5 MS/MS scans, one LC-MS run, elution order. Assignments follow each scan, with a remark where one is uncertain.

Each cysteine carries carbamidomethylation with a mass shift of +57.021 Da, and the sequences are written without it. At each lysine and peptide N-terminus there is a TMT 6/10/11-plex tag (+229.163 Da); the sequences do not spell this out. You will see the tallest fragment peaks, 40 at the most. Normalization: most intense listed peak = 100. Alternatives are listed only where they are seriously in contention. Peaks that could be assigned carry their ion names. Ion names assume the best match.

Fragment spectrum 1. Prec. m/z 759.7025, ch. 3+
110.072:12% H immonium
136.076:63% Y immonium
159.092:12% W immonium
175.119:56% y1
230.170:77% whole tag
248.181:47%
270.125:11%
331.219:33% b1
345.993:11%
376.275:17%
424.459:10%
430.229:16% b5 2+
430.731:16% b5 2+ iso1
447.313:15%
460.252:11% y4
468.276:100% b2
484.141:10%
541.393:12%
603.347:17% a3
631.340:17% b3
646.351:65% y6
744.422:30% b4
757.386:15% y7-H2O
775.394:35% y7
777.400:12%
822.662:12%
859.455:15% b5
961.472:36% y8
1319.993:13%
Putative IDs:
1. THYLDNTNQWESVGIDR (almost certain)
Elemental formula: C96[13C]4H150N27[15N]O33
Error: -7.4 ppm
Peptide ends: one end was not made by the enzyme

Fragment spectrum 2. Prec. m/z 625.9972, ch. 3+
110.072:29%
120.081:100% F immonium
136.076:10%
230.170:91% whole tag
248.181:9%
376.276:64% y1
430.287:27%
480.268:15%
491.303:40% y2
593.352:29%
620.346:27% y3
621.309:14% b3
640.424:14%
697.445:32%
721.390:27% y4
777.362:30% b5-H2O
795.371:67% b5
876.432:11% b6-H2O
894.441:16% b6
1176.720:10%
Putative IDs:
1. FEDSSVLFTEDK isolated at M+1 (almost certain)
Elemental formula: C79[13C]8H133N15[15N]2O28

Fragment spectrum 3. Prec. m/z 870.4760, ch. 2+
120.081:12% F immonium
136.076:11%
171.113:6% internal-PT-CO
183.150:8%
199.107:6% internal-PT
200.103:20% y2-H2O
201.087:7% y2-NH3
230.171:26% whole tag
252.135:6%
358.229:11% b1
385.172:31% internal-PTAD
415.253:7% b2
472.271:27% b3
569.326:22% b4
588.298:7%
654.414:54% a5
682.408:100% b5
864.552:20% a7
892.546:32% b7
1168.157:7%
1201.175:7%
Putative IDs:
1. QGGPIPIVPTADFQA (highly likely)
Elemental formula: C77[13C]4H127N18[15N]O23
Error: -4.7 ppm
Peptide ends: one end was not made by the enzyme

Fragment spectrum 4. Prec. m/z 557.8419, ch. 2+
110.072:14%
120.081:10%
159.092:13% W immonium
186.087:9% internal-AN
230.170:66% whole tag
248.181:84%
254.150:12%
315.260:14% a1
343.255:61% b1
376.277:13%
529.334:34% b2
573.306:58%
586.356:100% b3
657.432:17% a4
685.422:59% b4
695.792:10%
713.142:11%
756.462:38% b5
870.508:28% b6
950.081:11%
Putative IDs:
1. LWGVANIL (almost certain)
Elemental formula: C51[13C]4H88N11[15N]O12
Error: -5.1 ppm
Peptide ends: one end was not made by the enzyme

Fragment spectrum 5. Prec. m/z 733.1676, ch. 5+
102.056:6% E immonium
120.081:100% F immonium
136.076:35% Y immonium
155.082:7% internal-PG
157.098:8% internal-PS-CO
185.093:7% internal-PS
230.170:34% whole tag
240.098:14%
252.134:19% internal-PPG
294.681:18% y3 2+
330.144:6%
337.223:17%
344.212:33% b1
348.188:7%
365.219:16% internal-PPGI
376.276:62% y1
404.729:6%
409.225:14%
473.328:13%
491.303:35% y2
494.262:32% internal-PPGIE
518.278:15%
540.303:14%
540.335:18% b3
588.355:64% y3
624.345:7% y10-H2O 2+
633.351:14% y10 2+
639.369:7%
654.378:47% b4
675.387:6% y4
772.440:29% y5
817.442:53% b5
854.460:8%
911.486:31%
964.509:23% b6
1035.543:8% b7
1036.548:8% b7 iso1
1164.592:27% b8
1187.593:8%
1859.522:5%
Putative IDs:
1. NPVNYFAEVEQLAFDPSNMPPGIEPSPDK isolated at M+1 (more likely than not)
2. NPVNYFAEVEQLAFDPSN[+0.9840]MPPGIEPSPDK (less likely)
Deamidation and a 13C precursor both add about 1 Da.

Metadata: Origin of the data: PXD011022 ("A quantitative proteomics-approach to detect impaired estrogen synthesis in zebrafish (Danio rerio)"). Species of origin: Danio rerio. Sample conditions: material: liver; time: 21 days exposure. The proteins underwent trypsin digestion. Instrument | Q Exactive.